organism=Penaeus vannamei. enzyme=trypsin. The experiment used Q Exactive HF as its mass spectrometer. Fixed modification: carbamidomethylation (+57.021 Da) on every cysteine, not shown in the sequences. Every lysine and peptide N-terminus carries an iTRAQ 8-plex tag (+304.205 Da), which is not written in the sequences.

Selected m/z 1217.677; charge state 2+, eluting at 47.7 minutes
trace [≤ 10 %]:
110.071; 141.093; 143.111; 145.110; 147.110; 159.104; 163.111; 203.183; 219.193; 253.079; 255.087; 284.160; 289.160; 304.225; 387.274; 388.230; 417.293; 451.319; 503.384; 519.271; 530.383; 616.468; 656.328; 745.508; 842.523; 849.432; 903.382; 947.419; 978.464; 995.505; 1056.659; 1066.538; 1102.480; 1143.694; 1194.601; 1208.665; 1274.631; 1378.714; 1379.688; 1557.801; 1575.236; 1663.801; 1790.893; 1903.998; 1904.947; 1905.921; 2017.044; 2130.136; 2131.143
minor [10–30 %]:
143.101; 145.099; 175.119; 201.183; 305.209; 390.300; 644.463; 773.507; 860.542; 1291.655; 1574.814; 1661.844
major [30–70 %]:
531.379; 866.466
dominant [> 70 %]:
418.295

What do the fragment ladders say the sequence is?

The neutral mass is 2433.339 Da for the 2+ precursor at m/z 1217.677.

y ladder from the C-terminus, baseline water + proton = 19.018:
y1 175.119: +156.101 = R
y2 289.160: +114.041 = N
y3 388.230: +99.070 = V
y4 519.271: +131.041 = M
y5 656.328: +137.057 = H
y7 866.466: +210.138 = a gap (could be L/I + P, in either order)
y8 995.505: +129.039 = E
y9 1066.538: +71.033 = A
y ion 1194.601: +128.063 = a gap (could be Q, or A + G, in either order)
y ion 1291.655: +97.054 = P
y ion 1574.814: +283.159 = an open gap
y ion 1661.844: +87.030 = S
y ion 1790.893: +129.049 = E
y ion 2017.044: +226.151 = a mass that would fit L/I + L/I
Between the last y ion and the whole peptide (MH+): 417.30 = L/I with the terminal +304.21

From a start of one proton (1.007), the b ions read from the N-terminal end:
b1 418.295: +417.288 = L/I with the terminal +304.21
b2 531.379: +113.084 = L/I
b3 644.463: +113.084 = L/I
b4 773.507: +129.044 = E
b5 860.542: +87.035 = S
b7 1056.659: +196.117 = a gap (could be P + V, in either order)
b8 1143.694: +87.035 = S

Partial sequence: LLLES<196.117>SP<128.063>AE<210.138>HMVNR. Read L as L or I.

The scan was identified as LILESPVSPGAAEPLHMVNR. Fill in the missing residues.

The gap of 196.117 is PV, calculated 196.121.
The gap of 128.063 is GA, calculated 128.059.
The gap of 210.138 is PL, calculated 210.137.
Total: 2433.336 Da calculated, 2433.339 Da from the precursor.

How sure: near certain
Peak annotations: 110.071 imm H, 175.119 y1, 284.160 SPV internal, 289.160 y2, 388.230 y3, 390.300 a1, 418.295 b1, 503.384 a2, 519.271 y4, 531.379 b2, 616.468 a3, 644.463 b3, 656.328 y5, 745.508 a4, 773.507 b4, 842.523 b5-H2O, 849.432 y7-NH3, 860.542 b5, 866.466 y7, 995.505 y8, 1056.659 b7, 1066.538 y9, 1143.694 b8, 1194.601 y11, 1208.665 precursor-H2O 2+, 1274.631 y12-NH3, 1291.655 y12, 1557.801 y15-NH3, 1574.814 y15, 1661.844 y16, 1790.893 y17, 2017.044 y19